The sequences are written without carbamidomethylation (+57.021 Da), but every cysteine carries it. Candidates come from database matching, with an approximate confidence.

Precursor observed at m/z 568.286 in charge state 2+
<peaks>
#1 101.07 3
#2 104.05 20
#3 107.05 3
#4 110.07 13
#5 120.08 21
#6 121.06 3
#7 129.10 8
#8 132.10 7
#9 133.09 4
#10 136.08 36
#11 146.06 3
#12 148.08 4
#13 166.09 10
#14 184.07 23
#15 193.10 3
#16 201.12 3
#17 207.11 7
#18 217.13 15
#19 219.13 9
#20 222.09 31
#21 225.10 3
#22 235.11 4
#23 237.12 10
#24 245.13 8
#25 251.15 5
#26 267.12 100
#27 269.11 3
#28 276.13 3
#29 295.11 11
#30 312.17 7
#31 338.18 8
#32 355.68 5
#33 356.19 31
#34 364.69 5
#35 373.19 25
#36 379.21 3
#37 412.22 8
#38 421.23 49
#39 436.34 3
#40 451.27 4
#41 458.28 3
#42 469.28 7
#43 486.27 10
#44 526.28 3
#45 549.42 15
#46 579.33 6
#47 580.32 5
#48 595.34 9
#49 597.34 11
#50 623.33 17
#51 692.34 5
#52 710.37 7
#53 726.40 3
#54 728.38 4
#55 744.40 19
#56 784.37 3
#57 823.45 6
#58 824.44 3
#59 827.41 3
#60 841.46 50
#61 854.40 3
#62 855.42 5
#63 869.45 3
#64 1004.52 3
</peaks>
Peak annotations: 132.10: y1, 219.13: y2, 356.19: y3, 469.28: y4, 597.34: y5, 744.40: y6, 841.46: y7, 421.23: y7^2, 1004.52: y8, 295.11: b2, 201.12: y2-H2O, 338.18: y3-H2O, 451.27: y4-H2O, 579.33: y5-H2O, 726.40: y6-H2O, 823.45: y7-H2O, 412.22: y7-H2O^2, 267.12: a2, 217.13: internal PF-CO, 225.10: internal HS, 245.13: internal PF, 251.15: internal IH, 276.13: internal FQ, 373.19: internal PFQ, 379.21: internal QIH, 486.27: internal PFQI, 526.28: internal FQIH, 623.33: internal PFQIH, 101.07: imm. Q, 104.05: imm. M, 110.07: imm. H, 120.08: imm. F, 136.08: imm. Y
Potential peptides:
#1 MYPFQIHSI (confidence 0.99)
Modifications: none
Chemical formula: C54H78N12O13S
Monoisotopic mass: 1134.5532 Da
Backbone bonds with an ion: 8 of 8
Source protein: Phosphatidate cytidylyltransferase 2 (CDS2, O95674)
Protein positions: 332-340
Species: Homo sapiens

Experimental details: Species of origin: Homo sapiens. Recorded for this sample: strain: HCC1937; material: cells; extract: HLA class I bound peptides (immunoprecipitation); method: Q Exactive. Acquired with HCD fragmentation.